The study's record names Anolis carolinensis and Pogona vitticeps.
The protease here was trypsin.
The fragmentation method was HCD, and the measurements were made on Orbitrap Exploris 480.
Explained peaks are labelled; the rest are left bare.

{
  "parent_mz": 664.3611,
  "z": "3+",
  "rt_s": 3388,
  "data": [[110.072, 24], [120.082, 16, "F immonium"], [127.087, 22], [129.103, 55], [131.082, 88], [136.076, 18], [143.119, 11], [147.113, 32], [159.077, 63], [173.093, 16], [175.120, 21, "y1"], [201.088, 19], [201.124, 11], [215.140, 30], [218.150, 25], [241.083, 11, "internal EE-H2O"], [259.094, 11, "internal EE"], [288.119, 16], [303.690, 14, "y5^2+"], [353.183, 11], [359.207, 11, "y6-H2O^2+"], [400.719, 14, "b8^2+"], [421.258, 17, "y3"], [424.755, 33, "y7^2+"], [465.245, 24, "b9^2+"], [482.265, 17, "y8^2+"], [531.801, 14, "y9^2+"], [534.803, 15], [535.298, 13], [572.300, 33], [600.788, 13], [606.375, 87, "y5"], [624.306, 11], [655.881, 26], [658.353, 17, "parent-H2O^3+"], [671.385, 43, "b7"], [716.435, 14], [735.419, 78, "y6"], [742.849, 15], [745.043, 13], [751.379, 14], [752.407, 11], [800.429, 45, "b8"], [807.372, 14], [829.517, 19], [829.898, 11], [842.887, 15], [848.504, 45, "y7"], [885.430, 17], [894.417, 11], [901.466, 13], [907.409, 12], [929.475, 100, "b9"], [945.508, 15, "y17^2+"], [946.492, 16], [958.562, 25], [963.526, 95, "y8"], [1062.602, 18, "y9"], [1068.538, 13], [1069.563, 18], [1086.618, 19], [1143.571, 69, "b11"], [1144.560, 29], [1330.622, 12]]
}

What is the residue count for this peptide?
A total of 18 residues.

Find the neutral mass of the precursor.
Computed: 1990.061 Da. Method: (m/z − 1.00728) × 3.

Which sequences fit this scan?
1. TSGRVAVEEVDLEGKFVR (firm)

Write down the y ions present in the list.
y1, y3, y5, y6, y7, y8, y9 and y17.

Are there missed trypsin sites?
It contains 2, located after R4 and K15.